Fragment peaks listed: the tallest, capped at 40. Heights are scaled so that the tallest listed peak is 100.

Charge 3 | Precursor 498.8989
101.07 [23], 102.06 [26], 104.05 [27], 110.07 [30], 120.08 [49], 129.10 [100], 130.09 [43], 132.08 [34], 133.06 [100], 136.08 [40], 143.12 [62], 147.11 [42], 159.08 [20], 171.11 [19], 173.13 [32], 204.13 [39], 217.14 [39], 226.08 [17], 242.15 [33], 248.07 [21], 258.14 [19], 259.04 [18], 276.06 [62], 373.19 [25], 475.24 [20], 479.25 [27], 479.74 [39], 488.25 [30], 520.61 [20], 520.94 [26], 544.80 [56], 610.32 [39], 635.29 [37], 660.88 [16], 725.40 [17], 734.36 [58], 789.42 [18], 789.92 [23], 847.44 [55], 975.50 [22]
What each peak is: 101.07: Q immonium | 104.05: M immonium | 129.10: y1-H2O | 130.09: y1-NH3 | 147.11: y1 | 204.13: y2 | 242.15: internal LQ | 248.07: a2 | 276.06: b2 | 373.19: internal MLQ | 479.25: y8-H2O²⁺ | 479.74: y8-NH3²⁺ | 488.25: y8²⁺ | 544.80: y9²⁺ | 610.32: y10²⁺ | 635.29: y5 | 734.36: y6 | 847.44: y7 | 975.50: y8
Candidate peptides:
#1 DC[Carbamidomethyl]MLQIVC[Carbamidomethyl]RDGK | 0.99
Mods: carbamidomethylation on C2 and carbamidomethylation on C8 | Chemical formula: C59H103N19O20S3 | Calculated mass: 1493.6789 Da | Error: -2.7 ppm | Explained intensity: 55% | Bonds covered: 8 of 11 | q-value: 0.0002 | Source protein: Pleckstrin homology domain-containing family B member 2 (PLEKHB2, Q96CS7) | Residues: 74-85 | Measured neutral mass: 1493.675 Da | Order not shown by the fragments: D1-C2, C8-D10

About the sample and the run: organism=Homo sapiens. Digestion: trypsin. Peptide fragmentation: HCD.